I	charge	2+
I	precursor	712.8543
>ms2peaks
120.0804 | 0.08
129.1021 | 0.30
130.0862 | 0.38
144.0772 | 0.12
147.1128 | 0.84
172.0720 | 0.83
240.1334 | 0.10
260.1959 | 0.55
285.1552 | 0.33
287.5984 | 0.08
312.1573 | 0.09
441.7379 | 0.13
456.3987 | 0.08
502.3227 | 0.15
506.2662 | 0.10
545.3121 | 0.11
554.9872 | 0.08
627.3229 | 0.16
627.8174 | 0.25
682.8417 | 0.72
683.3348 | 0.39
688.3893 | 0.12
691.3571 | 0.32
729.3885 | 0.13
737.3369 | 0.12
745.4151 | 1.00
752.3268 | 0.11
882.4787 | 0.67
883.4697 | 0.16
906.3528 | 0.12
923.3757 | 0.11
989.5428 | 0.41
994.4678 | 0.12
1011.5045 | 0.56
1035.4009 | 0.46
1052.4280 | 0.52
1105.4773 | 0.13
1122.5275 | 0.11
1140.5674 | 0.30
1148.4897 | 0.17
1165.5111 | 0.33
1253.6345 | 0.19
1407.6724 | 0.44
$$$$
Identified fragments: 147.1128 y1, 260.1959 y2, 502.3227 y4, 688.3893 y6, 745.4151 y7, 882.4787 y8, 441.7379 y8(2+), 1011.5045 y9, 506.2662 y9(2+), 1140.5674 y10, 1253.6345 y11, 627.3229 y11(2+), 172.0720 b1, 285.1552 b2, 923.3757 b8, 1052.4280 b9, 1165.5111 b10, 129.1021 y1-H2O, 130.0862 y1-NH3, 1122.5275 y10-H2O, 906.3528 b8-NH3, 1035.4009 b9-NH3, 1148.4897 b10-NH3, 144.0772 a1
Putative peptide: [+43.0058]-QLEEHGADELLK
Posterior probability: 0.85
Close rivals: none of these (0.15)
PTMs: carbamylation on the N-terminus
Molecular formula: C60H97N17O23
Mass error: -0.2 ppm
Cleavages seen: 10 of 11
Neutral mass: 1423.694 Da

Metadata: Species listed for the study: Spodoptera frugiperda and Trichoplusia ni. The sample: strain: High Five; material: cells; extract: tryptic peptides, high pH reversed-phase prefractionated; method: MaxQuant Andromeda peak list, HCD FTMS. Proteins were proteolysed with trypsin. Peaks come from MaxQuant's processed lists, in which most multiply charged fragments are given as 1+.